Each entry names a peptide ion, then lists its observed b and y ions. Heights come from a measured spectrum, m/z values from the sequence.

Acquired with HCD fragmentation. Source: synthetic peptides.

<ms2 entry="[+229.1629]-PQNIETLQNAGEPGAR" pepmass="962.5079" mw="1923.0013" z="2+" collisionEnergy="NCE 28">
<peak_mz>175.1190 400.2303 455.2816 569.3245 586.2944 657.3315 682.4086 771.3744 811.4511 899.4330 1012.5170 1025.5829 1113.5647 1153.6415 1242.6073 1267.6843 1355.6914 1524.7855</peak_mz>
<height>13.0 100.0 14.0 13.0 7.0 5.0 19.0 8.0 19.0 11.0 4.0 13.0 12.0 7.0 13.0 3.0 3.0 20.0</height>
<annotation>"y1" "y4" "b2" "b3" "y6" "y7" "b4" "y8" "b5" "y9" "y10" "b7" "y11" "b8" "y12" "b9" "y13" "b12"</annotation>
</ms2>

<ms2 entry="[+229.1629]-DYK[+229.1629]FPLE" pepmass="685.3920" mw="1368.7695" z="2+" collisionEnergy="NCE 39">
<peak_mz>148.0604 261.1445 345.1971 358.1973 505.2657 506.7970 508.2605 555.3234 611.8654 862.5236 865.5184 1012.5868 1025.5869</peak_mz>
<height>3.0 14.0 79.0 25.0 10.0 100.0 28.0 32.0 30.0 6.0 11.0 5.0 12.0</height>
<annotation>"y1" "y2" "b1" "y3" "y4" "b4^2" "b2" "b5^2" "b6^2" "y5" "b3" "b4" "y6"</annotation>
</ms2>

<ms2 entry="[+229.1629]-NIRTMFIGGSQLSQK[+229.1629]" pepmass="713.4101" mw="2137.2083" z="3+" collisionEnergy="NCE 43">
<peak_mz>307.2028 344.2131 357.7266 376.2757 423.2469 457.2972 496.7811 504.3343 553.3231 581.8339 591.3663 610.3446 613.3983 647.3718 653.8606 704.4504 714.4460 717.8899 845.4865 992.5549 1033.5840 1105.6389 1219.6819 1306.7139 1434.7725</peak_mz>
<height>13.0 33.0 6.0 100.0 13.0 22.0 19.0 29.0 7.0 9.0 64.0 14.0 6.0 2.0 12.0 20.0 4.0 18.0 3.0 11.0 4.0 3.0 3.0 4.0 3.0</height>
<annotation>"b3^2" "b1" "b4^2" "y1" "b5^2" "b2" "b6^2" "y2" "b7^2" "b8^2" "y3" "b9^2" "b3" "y10^2" "b10^2" "y4" "b4" "b11^2" "b5" "b6" "y8" "b7" "b9" "b10" "b11"</annotation>
</ms2>

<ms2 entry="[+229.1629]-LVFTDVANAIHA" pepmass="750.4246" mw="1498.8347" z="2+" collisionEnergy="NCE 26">
<peak_mz>227.1139 340.1979 343.2543 411.2350 442.3227 525.2780 589.3911 596.3151 690.4388 695.3835 705.9008 805.4657 904.5341 975.5712 1058.5265 1089.6141 1157.5950 1160.6512 1273.7354</peak_mz>
<height>100.0 10.0 6.0 3.0 6.0 3.0 3.0 2.0 1.0 7.0 64.0 11.0 4.0 4.0 2.0 3.0 1.0 13.0 26.0</height>
<annotation>"y2" "y3" "b1" "y4" "b2" "y5" "b3" "y6" "b4" "y7" "b11^2" "b5" "b6" "b7" "y10" "b8" "y11" "b9" "b10"</annotation>
</ms2>

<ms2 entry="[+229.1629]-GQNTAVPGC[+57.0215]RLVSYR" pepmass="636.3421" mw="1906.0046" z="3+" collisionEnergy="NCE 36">
<peak_mz>175.1190 287.1917 338.1823 397.2376 415.2502 425.2143 477.2529 524.2827 529.2932 554.2900 603.8242 639.3428 689.8666 692.3718 701.3780 741.9061 746.8881 785.4221 800.4464 810.9174 866.9537 954.5206 1010.5200 1107.5728</peak_mz>
<height>58.9 7.8 4.4 2.2 11.1 7.8 3.3 10.0 20.0 26.7 5.6 11.1 6.7 4.4 100.0 4.4 10.0 17.8 48.9 7.8 25.6 2.2 2.2 12.2</height>
<annotation>"y1" "b1" "y2" "y6^2" "b2" "y3" "y7^2" "y4" "b3" "y9^2" "y10^2" "y11^2" "y12^2" "b11^2" "b5" "b12^2" "y13^2" "b13^2" "b6" "y14^2" "b14^2" "b8" "y8" "y9"</annotation>
</ms2>

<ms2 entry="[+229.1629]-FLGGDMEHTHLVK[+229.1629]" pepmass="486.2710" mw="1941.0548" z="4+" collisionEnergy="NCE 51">
<peak_mz>363.2472 376.2757 377.2386 475.3441 490.3227 547.3442 558.7709 588.4282 604.3656 719.3926 725.4871 826.5348 850.4330 979.4756</peak_mz>
<height>2.0 67.0 100.0 50.0 22.0 19.0 1.0 24.0 11.0 44.0 5.0 2.0 7.0 9.0</height>
<annotation>"y4^2" "y1" "b1" "y2" "b2" "b3" "b8^2" "y3" "b4" "b5" "y4" "y5" "b6" "b7"</annotation>
</ms2>

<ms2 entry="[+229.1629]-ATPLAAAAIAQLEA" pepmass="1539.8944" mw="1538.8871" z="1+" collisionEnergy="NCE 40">
<peak_mz>301.2073 402.2550 499.3078 612.3918 683.4290 754.4661 825.5032 896.5403 1009.6243</peak_mz>
<height>70.0 100.0 4.0 58.0 67.0 68.0 51.0 30.0 7.0</height>
<annotation>"b1" "b2" "b3" "b4" "b5" "b6" "b7" "b8" "b9"</annotation>
</ms2>

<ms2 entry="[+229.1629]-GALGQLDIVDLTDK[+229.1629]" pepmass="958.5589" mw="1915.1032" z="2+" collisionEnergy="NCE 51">
<peak_mz>287.1917 358.2288 376.2757 471.3128 491.3027 528.3343 592.3503 656.3929 705.4344 769.4769 884.5039</peak_mz>
<height>91.0 100.0 36.0 37.0 5.0 34.0 4.0 23.0 3.0 4.0 19.0</height>
<annotation>"b1" "b2" "y1" "b3" "y2" "b4" "y3" "b5" "y4" "b6" "b7"</annotation>
</ms2>

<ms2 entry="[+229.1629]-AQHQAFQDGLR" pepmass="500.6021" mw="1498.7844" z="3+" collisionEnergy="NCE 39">
<peak_mz>175.1190 283.6660 288.2030 301.2073 345.2245 347.6953 368.1928 383.2139 429.2659 456.7481 460.2514 520.7774 536.2701 566.3248 578.2908 588.3100 694.3834 735.3784 765.4205 806.4155 934.4741</peak_mz>
<height>24.0 24.0 1.0 28.0 73.0 64.0 1.0 23.0 100.0 3.0 13.0 1.0 1.0 52.0 1.0 18.0 2.0 27.0 2.0 32.0 6.0</height>
<annotation>"y1" "b3^2" "y2" "b1" "y3" "b4^2" "y6^2" "b5^2" "b2" "b6^2" "y4" "b7^2" "y9^2" "b3" "b8^2" "y5" "b4" "y6" "b5" "y7" "y8"</annotation>
</ms2>

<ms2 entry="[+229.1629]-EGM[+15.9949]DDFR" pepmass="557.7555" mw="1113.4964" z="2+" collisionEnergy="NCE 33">
<peak_mz>175.1190 322.1874 359.2128 437.2143 678.2966 793.3235</peak_mz>
<height>4.0 100.0 3.0 6.0 2.0 14.0</height>
<annotation>"y1" "y2" "b1" "y3" "b4" "b5"</annotation>
</ms2>